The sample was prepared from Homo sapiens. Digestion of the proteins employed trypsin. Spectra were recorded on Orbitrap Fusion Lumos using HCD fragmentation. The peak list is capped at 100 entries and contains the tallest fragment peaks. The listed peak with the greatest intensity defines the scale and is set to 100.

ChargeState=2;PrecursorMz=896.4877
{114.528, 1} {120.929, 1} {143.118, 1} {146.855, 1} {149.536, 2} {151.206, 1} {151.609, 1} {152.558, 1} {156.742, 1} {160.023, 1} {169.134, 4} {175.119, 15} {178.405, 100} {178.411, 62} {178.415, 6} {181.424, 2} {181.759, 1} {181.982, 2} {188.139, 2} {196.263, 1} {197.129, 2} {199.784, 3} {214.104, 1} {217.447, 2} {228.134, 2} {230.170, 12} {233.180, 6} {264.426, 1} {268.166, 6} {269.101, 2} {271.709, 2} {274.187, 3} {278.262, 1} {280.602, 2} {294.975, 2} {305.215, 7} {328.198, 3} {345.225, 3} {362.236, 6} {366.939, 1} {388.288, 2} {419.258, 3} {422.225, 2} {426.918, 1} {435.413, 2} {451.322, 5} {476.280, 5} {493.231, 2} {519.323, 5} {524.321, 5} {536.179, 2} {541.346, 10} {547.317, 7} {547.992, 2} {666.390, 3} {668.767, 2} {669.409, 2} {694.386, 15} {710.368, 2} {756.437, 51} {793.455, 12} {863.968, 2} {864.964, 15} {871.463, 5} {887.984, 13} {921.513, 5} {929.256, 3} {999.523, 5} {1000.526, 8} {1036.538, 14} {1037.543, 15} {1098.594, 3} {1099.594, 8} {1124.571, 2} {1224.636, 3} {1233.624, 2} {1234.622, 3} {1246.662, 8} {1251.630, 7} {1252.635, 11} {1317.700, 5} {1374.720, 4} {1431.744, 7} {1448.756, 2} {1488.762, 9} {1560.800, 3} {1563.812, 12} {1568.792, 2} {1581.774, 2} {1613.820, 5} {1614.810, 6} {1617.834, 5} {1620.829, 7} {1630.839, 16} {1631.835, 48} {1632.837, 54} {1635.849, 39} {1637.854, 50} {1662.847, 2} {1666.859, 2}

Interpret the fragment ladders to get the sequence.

Precursor (2+) at m/z 896.4877: neutral mass 1790.961 Da.

y series, C-terminal residue first, counted from water plus a proton (19.018):
y1 175.119: +156.101 = R
y2 274.187: +99.068 = V
y3 345.225: +71.038 = A
y5 541.346: +196.121 = a gap that fits P + V (order open)
y6 669.409: +128.063 = Q
y7 756.437: +87.028 = S
y8 871.463: +115.026 = a gap consistent with D
y9 999.523: +128.060 = Q
y10 1098.594: +99.071 = V
Step from the final y ion to the whole peptide (MH+): 693.37 = a stretch that the mass alone does not identify

b series, read from the N-terminus, starting from a proton (1.007):
b1 362.236: +361.229 = G with the terminal +304.21
b2 419.258: +57.022 = G
b3 476.280: +57.022 = G
b4 547.317: +71.037 = A
b5 694.386: +147.069 = F
b6 793.455: +99.069 = V
b7 921.513: +128.058 = Q
b8 1036.538: +115.025 = a gap consistent with D
b10 1251.630: +215.092 = a gap that fits N + T, or Q + S (order open)

Result: [TMTpro]-GGGAFVQ[gap 115.025]SQ[gap 196.121]AVR, incomplete where a mass is shown.

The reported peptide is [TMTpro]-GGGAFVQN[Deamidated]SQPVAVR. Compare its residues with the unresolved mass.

N[Deamidated] accounts for the 115.025 gap (calc. 115.027).
PV accounts for the 196.121 gap (calc. 196.121).
Total: 1790.960 Da calculated, 1790.961 Da from the precursor.

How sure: 0.99
Peak assignments:
756.44  y7
175.12  y1
694.39  b5
1037.54  b8 isotope
1036.54  b8
793.46  b6
1252.64  b10 isotope
541.35  y5
1251.63  b10
547.32  b4
305.22  cleaved tag
268.17  int. PVA
362.24  b1
519.32  a4
524.32  y5-NH3
921.51  b7
476.28  b3
999.52  y9
871.46  y8
419.26  b2
666.39  a5
328.20  y3-NH3
274.19  y2
345.23  y3
1098.59  y10
1234.62  b10-H2O isotope
669.41  y6
1233.62  b10-H2O